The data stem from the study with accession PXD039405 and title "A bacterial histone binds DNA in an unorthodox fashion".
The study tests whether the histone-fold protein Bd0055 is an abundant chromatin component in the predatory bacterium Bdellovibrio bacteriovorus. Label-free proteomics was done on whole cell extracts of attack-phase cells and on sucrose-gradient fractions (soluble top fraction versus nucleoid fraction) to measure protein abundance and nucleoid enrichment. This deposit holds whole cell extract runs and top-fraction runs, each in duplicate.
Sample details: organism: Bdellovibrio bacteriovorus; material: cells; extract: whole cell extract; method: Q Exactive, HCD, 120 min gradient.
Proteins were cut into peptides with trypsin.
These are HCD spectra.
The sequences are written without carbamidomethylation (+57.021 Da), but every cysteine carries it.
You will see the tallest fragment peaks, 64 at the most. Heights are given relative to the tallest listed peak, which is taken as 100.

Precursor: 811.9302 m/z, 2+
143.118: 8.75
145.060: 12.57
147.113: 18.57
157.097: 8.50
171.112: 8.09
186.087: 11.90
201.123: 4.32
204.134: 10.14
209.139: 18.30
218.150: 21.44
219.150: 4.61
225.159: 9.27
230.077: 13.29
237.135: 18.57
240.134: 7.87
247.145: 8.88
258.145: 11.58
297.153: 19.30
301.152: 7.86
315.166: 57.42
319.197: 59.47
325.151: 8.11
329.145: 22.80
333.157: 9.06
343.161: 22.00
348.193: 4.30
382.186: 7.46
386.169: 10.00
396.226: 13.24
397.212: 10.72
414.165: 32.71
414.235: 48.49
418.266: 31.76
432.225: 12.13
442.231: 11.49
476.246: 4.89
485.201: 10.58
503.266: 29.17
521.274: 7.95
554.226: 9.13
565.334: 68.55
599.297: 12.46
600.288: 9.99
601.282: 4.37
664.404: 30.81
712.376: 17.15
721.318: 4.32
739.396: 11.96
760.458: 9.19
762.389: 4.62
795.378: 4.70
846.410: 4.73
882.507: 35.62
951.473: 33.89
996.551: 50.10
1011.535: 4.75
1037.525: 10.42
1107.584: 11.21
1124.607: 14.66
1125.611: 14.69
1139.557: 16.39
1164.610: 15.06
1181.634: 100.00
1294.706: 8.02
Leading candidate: VGN[Deamidated]GIGQNAFVFVTAK
Posterior probability: 98%
PTMs: deamidation on N3
Elemental formula: C74H115N19O22
Precursor error: -0.3 ppm
Matched intensity: 60%
Backbone bonds with an ion: 13 of 15
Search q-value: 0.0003
Taxon: Bdellovibrio bacteriovorus
Order not fixed by the main ion series: N3-G4, A9-F10
Identified fragments:
143.118: 8.75 int GI-CO
145.060: 12.57 ?
147.113: 18.57 y1
157.097: 8.50 b2
171.112: 8.09 int GI
186.087: 11.90 int GQ
201.123: 4.32 y2-NH3
204.134: 10.14 ?
209.139: 18.30 ?
218.150: 21.44 y2
219.150: 4.61 int FV-CO
225.159: 9.27 ?
230.077: 13.29 int GN[Deamidated]G
237.135: 18.57 ?
240.134: 7.87 ?
247.145: 8.88 int FV
258.145: 11.58 ?
297.153: 19.30 ?
301.152: 7.86 a4
315.166: 57.42 ?
319.197: 59.47 y3
325.151: 8.11 ?
329.145: 22.80 b4
333.157: 9.06 int NAF
343.161: 22.00 int GN[Deamidated]GI
348.193: 4.30 int FVT
382.186: 7.46 ?
386.169: 10.00 ?
396.226: 13.24 ?
397.212: 10.72 ?
414.165: 32.71 ?
414.235: 48.49 a5
418.266: 31.76 y4
432.225: 12.13 int NAFV
442.231: 11.49 b5
476.246: 4.89 ?
485.201: 10.58 ?
503.266: 29.17 ?
521.274: 7.95 ?
554.226: 9.13 ?
565.334: 68.55 y5
599.297: 12.46 ?
600.288: 9.99 ?
601.282: 4.37 ?
664.404: 30.81 y6
712.376: 17.15 ?
721.318: 4.32 ?
739.396: 11.96 ?
760.458: 9.19 ?
762.389: 4.62 y15++
795.378: 4.70 ?
846.410: 4.73 ?
882.507: 35.62 y8
951.473: 33.89 ?
996.551: 50.10 y9
1011.535: 4.75 ?
1037.525: 10.42 ?
1107.584: 11.21 y10-NH3
1124.607: 14.66 y10
1125.611: 14.69 y10 M+1
1139.557: 16.39 ?
1164.610: 15.06 y11-NH3
1181.634: 100.00 y11
1294.706: 8.02 y12